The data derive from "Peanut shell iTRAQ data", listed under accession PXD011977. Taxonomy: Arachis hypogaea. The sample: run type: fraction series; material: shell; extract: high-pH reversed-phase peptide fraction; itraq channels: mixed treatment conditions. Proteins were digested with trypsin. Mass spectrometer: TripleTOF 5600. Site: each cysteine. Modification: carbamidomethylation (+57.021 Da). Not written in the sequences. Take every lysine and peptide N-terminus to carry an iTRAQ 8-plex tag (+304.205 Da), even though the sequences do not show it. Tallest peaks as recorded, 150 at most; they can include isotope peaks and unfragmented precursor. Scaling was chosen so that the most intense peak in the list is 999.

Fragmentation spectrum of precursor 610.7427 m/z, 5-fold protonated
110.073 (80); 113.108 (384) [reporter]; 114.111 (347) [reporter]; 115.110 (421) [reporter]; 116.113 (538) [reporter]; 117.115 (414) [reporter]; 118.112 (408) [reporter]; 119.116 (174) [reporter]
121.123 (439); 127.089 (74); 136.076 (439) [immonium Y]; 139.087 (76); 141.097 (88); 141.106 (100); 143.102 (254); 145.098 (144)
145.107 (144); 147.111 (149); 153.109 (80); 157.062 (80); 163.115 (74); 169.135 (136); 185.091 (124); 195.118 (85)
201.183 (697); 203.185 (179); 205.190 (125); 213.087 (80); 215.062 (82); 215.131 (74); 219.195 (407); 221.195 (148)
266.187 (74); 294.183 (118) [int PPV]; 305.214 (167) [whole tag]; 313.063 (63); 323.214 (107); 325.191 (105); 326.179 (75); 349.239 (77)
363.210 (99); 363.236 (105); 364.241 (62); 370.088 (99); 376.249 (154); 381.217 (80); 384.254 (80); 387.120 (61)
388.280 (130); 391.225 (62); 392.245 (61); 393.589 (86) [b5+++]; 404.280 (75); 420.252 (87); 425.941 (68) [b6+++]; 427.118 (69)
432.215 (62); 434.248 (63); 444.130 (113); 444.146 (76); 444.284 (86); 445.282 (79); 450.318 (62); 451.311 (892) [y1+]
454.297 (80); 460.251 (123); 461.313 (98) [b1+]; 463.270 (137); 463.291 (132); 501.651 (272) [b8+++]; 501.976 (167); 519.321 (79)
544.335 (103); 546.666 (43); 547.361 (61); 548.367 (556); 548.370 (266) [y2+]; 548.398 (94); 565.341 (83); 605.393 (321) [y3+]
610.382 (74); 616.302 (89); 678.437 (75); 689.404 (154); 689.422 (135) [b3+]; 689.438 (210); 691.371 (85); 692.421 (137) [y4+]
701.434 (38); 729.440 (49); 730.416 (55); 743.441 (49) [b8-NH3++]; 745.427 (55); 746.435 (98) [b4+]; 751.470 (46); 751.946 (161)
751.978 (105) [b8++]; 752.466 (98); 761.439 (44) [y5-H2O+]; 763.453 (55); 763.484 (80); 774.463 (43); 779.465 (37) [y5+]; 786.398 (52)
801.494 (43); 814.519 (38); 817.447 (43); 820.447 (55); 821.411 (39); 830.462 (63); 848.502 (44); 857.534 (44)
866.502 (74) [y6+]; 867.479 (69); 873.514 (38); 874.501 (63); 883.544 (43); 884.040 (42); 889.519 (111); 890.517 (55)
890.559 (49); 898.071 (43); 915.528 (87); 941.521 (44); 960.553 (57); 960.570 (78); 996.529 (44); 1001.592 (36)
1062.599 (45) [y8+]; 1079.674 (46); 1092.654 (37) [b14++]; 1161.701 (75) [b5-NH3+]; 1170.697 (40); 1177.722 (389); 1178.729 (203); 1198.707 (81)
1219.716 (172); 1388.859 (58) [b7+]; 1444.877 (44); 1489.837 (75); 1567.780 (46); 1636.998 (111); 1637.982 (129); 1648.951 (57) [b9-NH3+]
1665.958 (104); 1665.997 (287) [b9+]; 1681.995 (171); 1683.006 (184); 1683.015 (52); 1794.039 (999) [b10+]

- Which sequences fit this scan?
  RLDGKPLNYQPPPVSSSGPK, 0.99

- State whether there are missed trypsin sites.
  1, after R1.